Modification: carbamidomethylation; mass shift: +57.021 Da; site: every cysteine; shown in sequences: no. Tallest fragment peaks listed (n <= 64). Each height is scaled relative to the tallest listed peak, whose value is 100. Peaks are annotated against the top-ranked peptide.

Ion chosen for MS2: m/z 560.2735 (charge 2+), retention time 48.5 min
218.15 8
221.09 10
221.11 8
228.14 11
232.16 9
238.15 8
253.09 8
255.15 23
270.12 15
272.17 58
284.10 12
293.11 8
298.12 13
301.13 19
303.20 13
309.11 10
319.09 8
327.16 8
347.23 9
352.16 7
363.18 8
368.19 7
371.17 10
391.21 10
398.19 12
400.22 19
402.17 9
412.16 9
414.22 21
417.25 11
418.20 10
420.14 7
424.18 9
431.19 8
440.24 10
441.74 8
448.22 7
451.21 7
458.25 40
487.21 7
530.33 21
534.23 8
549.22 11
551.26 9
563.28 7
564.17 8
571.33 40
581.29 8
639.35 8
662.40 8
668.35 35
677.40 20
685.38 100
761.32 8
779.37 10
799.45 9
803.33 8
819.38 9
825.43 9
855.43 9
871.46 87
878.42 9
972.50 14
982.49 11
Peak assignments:
685.38	y5
871.46	y6
272.17	y2
458.25	y3
571.33	y4
668.35	y5-17
255.15	y2-17
414.22	internal WNL
301.13	internal WN
972.50	y7
228.14	internal NL
549.22	b4
221.09	a2
440.24	y3-18
551.26	precursor-18^2
ID: M[Oxidation]TWNLWPR (prob. 0.99)
PTMs: oxidation on M1
Chemical formula: C52H74N14O12S
Monoisotopic mass: 1118.5331 Da
Mass error: -0.6 ppm
Share of listed intensity explained: 51%
Neutral mass: 1118.532 Da

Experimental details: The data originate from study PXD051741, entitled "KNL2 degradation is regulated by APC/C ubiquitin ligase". Material from Arabidopsis thaliana was analysed. Enzymatic digestion was performed using trypsin. Instrument for these spectra: maXis.